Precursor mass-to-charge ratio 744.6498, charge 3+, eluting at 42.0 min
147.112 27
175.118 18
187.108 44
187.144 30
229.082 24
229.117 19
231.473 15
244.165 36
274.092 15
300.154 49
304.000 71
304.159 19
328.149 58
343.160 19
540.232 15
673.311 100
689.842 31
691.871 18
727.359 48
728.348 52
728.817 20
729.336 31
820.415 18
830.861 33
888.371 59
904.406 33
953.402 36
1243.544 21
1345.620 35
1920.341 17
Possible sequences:
1. [Acetyl]-ADVEDGEEPC[Carbamidomethyl]ALSSHSGSAGSK, 90%
Formula: C88H138N26O40S
Calculated monoisotopic mass: 2230.9284 Da
Explained intensity: 45%
Bond coverage: 7 of 21
Protein match: cullin-RING-type E3 NEDD8 transferase (RNF7, A0AAA9TAJ5)
Residues: 2-23
Taxon: Bos taurus
Neutral mass: 2230.928 Da
Fragment matches: 147.112 = y1; 229.082 = b2; 229.117 = internal VE; 300.154 = a3; 328.149 = b3; 673.311 = y14^2; 728.817 = y15-18^2; 830.861 = y17^2; 888.371 = y18^2; 904.406 = y10; 1345.620 = y14

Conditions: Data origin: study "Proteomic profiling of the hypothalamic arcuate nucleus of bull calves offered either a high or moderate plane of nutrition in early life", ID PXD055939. Organism of origin: Bos taurus. Sample details: material: hypothalamic arcuate nucleus. Enzyme used for proteolysis: trypsin. The peptide ions were fragmented by HCD; the mass spectrometer was Q Exactive HF.